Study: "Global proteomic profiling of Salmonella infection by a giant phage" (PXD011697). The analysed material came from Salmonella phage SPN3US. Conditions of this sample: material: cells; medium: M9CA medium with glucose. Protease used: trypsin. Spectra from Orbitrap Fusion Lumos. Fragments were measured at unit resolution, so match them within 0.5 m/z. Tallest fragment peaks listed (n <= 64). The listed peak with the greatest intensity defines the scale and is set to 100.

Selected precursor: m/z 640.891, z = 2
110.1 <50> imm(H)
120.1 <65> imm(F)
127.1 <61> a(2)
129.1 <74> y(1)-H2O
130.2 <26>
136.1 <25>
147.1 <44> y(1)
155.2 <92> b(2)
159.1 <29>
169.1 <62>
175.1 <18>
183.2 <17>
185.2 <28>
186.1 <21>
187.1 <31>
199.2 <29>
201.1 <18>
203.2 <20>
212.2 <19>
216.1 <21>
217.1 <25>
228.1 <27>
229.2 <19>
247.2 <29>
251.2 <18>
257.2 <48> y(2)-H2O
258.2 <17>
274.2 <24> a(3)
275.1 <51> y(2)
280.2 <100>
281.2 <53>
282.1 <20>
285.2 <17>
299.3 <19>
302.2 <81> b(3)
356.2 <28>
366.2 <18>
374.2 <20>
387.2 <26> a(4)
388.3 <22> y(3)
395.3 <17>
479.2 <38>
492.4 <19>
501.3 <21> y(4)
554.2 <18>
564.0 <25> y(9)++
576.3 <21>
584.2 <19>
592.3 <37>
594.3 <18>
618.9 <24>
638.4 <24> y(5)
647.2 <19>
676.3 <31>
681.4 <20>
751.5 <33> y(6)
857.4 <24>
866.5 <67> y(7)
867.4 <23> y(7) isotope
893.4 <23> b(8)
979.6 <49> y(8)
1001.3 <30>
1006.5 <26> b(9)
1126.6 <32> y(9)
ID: GPFIDLHLLKK
Chance of being right: 0.99
Mods: none
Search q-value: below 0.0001
Order not shown by the fragments: G1-P2